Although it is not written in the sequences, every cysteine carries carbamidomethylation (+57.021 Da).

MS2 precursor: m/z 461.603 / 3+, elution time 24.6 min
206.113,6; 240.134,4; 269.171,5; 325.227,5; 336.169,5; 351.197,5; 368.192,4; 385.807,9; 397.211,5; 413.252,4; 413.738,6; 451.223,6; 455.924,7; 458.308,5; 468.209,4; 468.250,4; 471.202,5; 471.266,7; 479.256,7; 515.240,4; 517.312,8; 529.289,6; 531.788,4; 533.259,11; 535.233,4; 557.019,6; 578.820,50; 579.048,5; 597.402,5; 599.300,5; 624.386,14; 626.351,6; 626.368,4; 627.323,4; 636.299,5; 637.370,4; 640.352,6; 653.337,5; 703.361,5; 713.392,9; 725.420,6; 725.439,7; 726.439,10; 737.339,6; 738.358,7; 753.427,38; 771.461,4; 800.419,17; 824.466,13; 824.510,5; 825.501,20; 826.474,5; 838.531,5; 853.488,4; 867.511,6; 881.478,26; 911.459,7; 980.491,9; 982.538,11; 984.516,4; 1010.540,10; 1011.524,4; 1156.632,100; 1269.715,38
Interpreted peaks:
y5+	533.259
y7+	703.361
y8+	800.419
y10++	529.289
y11+	1156.632
y11++	578.820
y12+	1269.715
y5-H2O+	515.240
y12-H2O++	626.351
b10-NH3++	517.312
parent-NH3+++	455.924
int. PAVE	397.211
Plausible peptides:
  LIVTRPAVEAGEK - almost certain
Modifications: none | Chemical formula: C61H107N17O19 | Intensity explained: 40% | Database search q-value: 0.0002 | Precursor neutral mass: 1381.787 Da

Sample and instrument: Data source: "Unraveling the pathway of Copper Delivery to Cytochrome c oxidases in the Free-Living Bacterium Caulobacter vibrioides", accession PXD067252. The sample was taken from Caulobacter vibrioides NA1000. Conditions of this sample: strain: NA1000; material: whole cells. The protein sample was treated with trypsin for digestion. Acquisition instrument: timsTOF Pro.